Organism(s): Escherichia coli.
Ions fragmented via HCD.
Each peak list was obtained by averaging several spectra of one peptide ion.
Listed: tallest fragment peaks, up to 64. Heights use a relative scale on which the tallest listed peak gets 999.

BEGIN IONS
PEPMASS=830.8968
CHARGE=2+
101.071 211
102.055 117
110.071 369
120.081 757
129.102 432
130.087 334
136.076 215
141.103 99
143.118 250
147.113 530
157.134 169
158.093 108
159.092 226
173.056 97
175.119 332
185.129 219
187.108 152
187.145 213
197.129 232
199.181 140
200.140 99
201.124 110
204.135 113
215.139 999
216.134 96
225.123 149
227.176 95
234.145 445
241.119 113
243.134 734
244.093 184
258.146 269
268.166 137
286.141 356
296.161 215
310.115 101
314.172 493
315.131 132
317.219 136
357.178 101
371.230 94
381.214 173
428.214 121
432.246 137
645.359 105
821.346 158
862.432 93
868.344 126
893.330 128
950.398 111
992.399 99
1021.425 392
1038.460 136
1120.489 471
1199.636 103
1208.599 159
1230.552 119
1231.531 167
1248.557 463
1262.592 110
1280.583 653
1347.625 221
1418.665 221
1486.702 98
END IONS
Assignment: ELAVQVAEAMTDFSK with a sodium ion in place of a proton (+21.982 Da) (unlocalised)
Reliability: 99%
Taxon: Escherichia coli
Peak labels: 215.139 = a2, 120.081 = imm(F), 243.134 = b2, 1280.583 = b12, 147.113 = y1, 314.172 = b3, 1120.489 = y10, 1248.557 = y11, 234.145 = y2, 129.102 = y1-H2O, 1021.425 = y9, 130.087 = y1-NH3, 1418.665 = y13, 1347.625 = y12, 185.129 = internal-LA, 296.161 = b3-H2O, 101.071 = imm(Q), 381.214 = y3, 157.134 = internal-LA-CO, 1231.531 = y11-NH3, 225.123 = b2-H2O, 1230.552 = y11-H2O, 102.055 = a1, 950.398 = y8, 216.134 = y2-H2O, 862.432 = b8